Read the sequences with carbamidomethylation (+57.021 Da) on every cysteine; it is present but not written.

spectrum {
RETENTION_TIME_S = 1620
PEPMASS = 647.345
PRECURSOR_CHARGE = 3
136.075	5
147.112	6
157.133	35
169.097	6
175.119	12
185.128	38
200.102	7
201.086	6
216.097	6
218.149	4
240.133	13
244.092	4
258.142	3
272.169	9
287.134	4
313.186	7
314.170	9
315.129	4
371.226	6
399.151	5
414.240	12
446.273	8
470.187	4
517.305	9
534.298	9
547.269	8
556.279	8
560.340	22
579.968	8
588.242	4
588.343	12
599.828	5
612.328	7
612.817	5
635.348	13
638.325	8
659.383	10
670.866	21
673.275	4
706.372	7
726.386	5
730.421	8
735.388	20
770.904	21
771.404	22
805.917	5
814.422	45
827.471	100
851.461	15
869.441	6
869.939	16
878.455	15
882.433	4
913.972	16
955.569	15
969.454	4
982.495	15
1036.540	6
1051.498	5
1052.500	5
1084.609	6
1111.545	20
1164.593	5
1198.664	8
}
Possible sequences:
1. LAQSAEAANEKPAAAAAVTR, probability 0.99
Mods: none
Calculated monoisotopic mass: 1939.0123 Da
Explained intensity: 72%
Bond coverage: 17 of 19
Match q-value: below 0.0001
Taxon: Nasonia vitripennis
Order not shown by the fragments: A17-T19
Annotated peaks: 827.47 = y9; 814.42 = y17^2+; 185.13 = b2; 157.13 = a2; 771.40 = y16^2+ 13C; 770.90 = y16^2+; 670.87 = y14^2+; 735.39 = y15^2+; 869.94 = y18-NH3^2+; 913.97 = y19^2+; 878.46 = y18^2+; 955.57 = y10; 240.13 = internal-PAA; 635.35 = y13^2+; 588.34 = y6; 414.24 = y9^2+; 175.12 = y1; 659.38 = y7; 534.30 = y11-NH3^2+; 517.31 = y5; 730.42 = y8; 446.27 = y4; 1198.66 = y12; 200.10 = internal-AQ; 313.19 = b3; 216.10 = internal-QS; 869.44 = y18-H2O^2+; 201.09 = internal-AE; 1084.61 = y11; 169.10 = internal-PA; 599.83 = y12^2+; 726.39 = y15-H2O^2+; 805.92 = y17-NH3^2+; 287.13 = internal-AQS; 244.09 = internal-NE; 315.13 = internal-ANE

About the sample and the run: Species of origin: Nasonia vitripennis. Protease: trypsin. Mass spectrometer used: Q Exactive HF.